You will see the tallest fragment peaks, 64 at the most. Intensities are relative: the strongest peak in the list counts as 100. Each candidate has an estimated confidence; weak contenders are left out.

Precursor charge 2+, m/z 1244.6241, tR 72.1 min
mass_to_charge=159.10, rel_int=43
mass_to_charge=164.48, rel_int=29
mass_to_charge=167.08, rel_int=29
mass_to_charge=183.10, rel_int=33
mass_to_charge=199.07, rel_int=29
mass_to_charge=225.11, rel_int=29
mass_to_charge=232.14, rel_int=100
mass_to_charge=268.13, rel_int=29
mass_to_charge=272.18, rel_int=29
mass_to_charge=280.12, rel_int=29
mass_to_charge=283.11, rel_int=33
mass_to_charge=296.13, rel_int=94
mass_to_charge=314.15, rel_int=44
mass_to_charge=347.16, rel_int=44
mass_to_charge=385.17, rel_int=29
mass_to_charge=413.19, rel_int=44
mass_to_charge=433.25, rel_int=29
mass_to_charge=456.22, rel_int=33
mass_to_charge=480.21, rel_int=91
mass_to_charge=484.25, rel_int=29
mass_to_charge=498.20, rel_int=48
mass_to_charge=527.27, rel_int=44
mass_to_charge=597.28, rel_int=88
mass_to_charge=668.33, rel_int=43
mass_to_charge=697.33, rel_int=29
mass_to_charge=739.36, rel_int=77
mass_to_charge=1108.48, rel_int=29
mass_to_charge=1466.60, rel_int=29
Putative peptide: (+42.01)-AAPSEVAAAVLGEGDGGGFGSWLDGR
Confidence: 60%
Alternative assignments: something else (prob. 40%)
Matched peaks:
- 232.14: y2
- 347.16: y3
- 480.21: b5-18
- 597.28: b6
- 668.33: b7
- 739.36: b8
- 1466.60: y15

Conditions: This one is from Rattus norvegicus. Digest: trypsin. The instrument used was TripleTOF 5600.